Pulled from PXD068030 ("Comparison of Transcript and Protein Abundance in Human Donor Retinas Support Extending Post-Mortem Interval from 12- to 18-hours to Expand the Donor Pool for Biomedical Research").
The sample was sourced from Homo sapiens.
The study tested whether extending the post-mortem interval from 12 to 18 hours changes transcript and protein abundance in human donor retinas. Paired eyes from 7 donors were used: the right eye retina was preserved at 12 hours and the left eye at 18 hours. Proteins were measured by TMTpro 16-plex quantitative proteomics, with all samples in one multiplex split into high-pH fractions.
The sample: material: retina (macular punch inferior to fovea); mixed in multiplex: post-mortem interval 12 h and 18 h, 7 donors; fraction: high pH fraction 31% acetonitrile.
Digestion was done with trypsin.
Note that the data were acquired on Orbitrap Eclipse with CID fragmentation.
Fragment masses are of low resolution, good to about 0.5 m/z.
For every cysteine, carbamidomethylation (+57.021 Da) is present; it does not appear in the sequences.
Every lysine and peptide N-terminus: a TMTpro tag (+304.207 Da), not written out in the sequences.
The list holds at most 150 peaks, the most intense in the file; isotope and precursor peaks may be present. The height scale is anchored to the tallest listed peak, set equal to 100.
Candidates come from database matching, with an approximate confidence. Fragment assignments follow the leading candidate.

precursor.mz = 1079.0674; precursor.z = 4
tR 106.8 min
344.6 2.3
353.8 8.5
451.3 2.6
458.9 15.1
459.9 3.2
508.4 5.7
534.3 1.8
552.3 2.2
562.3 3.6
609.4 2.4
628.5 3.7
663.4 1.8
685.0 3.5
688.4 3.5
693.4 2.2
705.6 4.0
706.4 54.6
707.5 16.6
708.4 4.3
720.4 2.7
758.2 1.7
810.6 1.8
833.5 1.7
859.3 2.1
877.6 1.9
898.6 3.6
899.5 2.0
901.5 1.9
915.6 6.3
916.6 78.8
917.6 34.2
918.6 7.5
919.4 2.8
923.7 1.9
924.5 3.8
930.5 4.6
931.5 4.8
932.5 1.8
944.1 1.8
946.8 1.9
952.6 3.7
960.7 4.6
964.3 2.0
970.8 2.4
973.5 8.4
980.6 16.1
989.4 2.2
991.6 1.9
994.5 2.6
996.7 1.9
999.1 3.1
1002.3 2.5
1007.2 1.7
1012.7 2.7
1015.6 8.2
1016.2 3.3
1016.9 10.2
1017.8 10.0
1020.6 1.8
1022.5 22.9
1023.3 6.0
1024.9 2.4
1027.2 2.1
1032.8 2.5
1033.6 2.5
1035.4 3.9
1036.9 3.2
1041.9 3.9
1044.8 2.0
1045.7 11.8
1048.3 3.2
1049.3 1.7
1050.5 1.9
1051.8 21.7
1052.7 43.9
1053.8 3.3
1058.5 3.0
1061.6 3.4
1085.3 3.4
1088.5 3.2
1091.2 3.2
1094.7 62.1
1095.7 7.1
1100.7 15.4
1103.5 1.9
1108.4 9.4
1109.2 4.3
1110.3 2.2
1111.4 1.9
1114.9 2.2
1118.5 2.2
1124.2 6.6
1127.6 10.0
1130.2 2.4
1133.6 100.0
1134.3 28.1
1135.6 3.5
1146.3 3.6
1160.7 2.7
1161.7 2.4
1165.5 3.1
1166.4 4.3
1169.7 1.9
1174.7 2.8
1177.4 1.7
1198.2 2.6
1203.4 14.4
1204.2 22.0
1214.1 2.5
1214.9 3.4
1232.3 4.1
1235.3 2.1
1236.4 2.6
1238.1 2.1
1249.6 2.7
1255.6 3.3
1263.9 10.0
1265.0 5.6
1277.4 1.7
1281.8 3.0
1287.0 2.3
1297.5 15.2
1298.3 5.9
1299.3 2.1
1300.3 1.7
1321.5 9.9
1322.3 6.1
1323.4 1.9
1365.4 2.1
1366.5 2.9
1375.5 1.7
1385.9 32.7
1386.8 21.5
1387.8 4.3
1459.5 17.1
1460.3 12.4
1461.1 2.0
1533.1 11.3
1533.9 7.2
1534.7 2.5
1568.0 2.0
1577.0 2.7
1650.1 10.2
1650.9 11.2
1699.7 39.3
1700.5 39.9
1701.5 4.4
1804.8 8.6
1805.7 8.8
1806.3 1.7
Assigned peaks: y1+ = 451.3, y2+ = 552.3, y3+ = 609.4, y4+ = 706.4, y4++ = 353.8, y6+ = 916.6, y6++ = 458.9, y7+ = 1015.6, y9+ = 1249.6, b6+ = 930.5, b9+ = 1255.6, b20++ = 1263.9, b21++ = 1321.5, b22++ = 1385.9, b23++ = 1459.5, b24++ = 1533.1, b26++ = 1650.1, b27++ = 1699.7, b29++ = 1804.8, b17-H2O++ = 1108.4, y4+ iso1 = 707.5, y6+ iso1 = 917.6
Interpretation: AQQVQAPVELYSDWLTVGHVDEFM[Oxidation]SFVPIPGTK
Probability correct: 0.90
Modifications: oxidation on M24
Formula: C186[13C]14H304N42[15N]4O57S
Monoisotopic mass: 4312.2375 Da
Share of listed intensity explained: 32%
Backbone bonds with an ion: 13 of 32
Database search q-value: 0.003
Measured neutral mass: 4312.240 Da